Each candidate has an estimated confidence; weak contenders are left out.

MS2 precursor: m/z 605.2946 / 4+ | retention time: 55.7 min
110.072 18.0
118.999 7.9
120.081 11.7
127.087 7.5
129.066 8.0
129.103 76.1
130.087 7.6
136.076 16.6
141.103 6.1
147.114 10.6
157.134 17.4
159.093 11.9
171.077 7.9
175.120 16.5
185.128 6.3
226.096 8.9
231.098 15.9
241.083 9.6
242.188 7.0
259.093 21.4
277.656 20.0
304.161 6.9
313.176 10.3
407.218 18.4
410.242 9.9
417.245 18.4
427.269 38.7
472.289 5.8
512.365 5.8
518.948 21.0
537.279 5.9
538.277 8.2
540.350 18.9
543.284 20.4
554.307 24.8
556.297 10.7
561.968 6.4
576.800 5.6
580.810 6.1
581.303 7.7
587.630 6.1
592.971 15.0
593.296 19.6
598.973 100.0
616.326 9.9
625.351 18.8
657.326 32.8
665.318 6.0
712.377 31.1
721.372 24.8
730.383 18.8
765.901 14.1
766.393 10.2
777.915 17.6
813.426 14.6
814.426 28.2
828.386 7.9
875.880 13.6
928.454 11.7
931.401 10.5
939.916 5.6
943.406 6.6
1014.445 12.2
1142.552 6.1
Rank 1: KANLIQSDNEYKADYNSWMK
Conf.: 0.90
Also possible: none found
Matched intensity: 26%; Cleavages seen: 9 of 19; Protein match: Nebulin isoform X1 (NEB, A0ABM5F1Q5); Position in protein: 934-953; Taxon: Pogona vitticeps; Measured neutral mass: 2417.149 Da; Residues the ladder does not order: K1-L4, S7-Y11, N16-M19
Assignments: 147.114 y1, 665.318 y5, 828.386 y6, 943.406 y7, 1014.445 y8, 1142.552 y9, 875.880 y14^2, 939.916 y15^2, 427.269 b4, 540.350 b5, 129.103 y1-H2O, 130.087 y1-NH3, 931.401 y15-NH3^2, 410.242 b4-NH3, 136.076 imm. Y, 159.093 imm. W

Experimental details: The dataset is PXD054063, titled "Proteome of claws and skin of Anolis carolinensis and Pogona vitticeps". Organisms in this study: Anolis carolinensis and Pogona vitticeps. Conditions of this sample: material: back skin. Digestion enzyme: trypsin. Fragment spectra were generated by HCD and measured on Orbitrap Exploris 480.